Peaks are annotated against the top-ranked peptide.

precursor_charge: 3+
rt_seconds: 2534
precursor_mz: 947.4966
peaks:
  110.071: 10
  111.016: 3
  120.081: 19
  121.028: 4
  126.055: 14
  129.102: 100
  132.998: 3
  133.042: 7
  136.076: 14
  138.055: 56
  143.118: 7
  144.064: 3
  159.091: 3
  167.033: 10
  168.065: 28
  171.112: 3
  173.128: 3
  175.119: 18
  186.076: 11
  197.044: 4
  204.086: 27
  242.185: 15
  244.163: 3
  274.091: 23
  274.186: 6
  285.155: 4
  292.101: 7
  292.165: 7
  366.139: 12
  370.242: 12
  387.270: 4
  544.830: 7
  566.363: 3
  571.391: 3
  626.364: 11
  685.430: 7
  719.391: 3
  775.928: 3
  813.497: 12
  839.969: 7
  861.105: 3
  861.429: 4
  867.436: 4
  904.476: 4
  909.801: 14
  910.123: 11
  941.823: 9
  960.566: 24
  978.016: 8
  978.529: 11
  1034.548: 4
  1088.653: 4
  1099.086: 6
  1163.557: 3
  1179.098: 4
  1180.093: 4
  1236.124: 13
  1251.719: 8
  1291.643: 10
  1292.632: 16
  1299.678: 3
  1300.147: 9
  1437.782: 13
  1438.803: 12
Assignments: 120.08 [imm F]; 133.04 [imm C(cam)]; 136.08 [imm Y]; 175.12 [y1]; 242.19 [b2]; 274.19 [y2]; 370.24 [b3]; 387.27 [y3]; 544.83 [y9++]; 571.39 [y5]; 626.36 [y10++]; 685.43 [y6]; 719.39 [y12++]; 775.93 [y13++]; 813.50 [y7]; 839.97 [y14++]; 904.48 [y15++]; 909.80 [y22+++]; 941.82 [precursor-NH3+++]; 960.57 [y8]; 978.02 [y16++]; 1034.55 [y17++]; 1088.65 [y9]; 1099.09 [y18++]; 1179.10 [y19++]; 1236.12 [y20++]; 1251.72 [y10]; 1291.64 [y21-NH3++]; 1300.15 [y21++]; 1437.78 [y12]
Peptide: IKQNC[Carbamidomethyl]ELFEQLGEYKFQNALLVR
Confidence: firm
Molecular formula: C128H202N34O37S | Mass error: -0.4 ppm | Intensity explained: 40% | Species: Homo sapiens | Neutral mass: 2839.468 Da | Residues whose order the peaks leave open: G12-E13, A19-L20

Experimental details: The sample is from Homo sapiens. Sample conditions: material: urine; clinical group: healthy; extract: protein fraction (ultrafiltration retentate, digested); fraction: fraction 7-9; method: LC-MS/MS, Q Exactive. Spectra were acquired by HCD fragmentation.